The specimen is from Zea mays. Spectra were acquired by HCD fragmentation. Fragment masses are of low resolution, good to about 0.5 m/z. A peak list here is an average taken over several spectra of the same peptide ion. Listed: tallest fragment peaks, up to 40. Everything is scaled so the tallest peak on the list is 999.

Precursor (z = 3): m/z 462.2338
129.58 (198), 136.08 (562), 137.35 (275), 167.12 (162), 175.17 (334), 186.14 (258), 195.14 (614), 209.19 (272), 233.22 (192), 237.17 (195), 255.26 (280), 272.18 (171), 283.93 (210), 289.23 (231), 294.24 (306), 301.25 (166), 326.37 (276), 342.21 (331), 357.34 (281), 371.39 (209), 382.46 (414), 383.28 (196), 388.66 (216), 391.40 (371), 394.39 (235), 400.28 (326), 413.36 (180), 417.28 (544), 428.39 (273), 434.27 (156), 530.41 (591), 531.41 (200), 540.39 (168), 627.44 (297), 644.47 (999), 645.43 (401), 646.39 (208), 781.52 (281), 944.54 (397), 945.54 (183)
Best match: FGHVYHNLQNR
Certainty: 99%
Formula: C62H89N21O16; Calculated monoisotopic mass: 1383.6796 Da; Explained intensity: 58%; Backbone bonds with an ion: 9 of 10
Peak annotations: 136.08 is imm Y, 175.17 is y1, 209.19 is y3^2+, 272.18 is y2-NH3, 289.23 is y2, 342.21 is b3, 371.39 is b6^2+, 391.40 is y6^2+, 394.39 is y9^3+, 400.28 is y3-NH3, 413.36 is y10^3+ or a4, 417.28 is y3, 428.39 is b7^2+, 530.41 is y4, 531.41 is y4 M+1, 644.47 is y5, 645.43 is y5 M+1, 781.52 is y6, 944.54 is y7, 945.54 is y7 M+1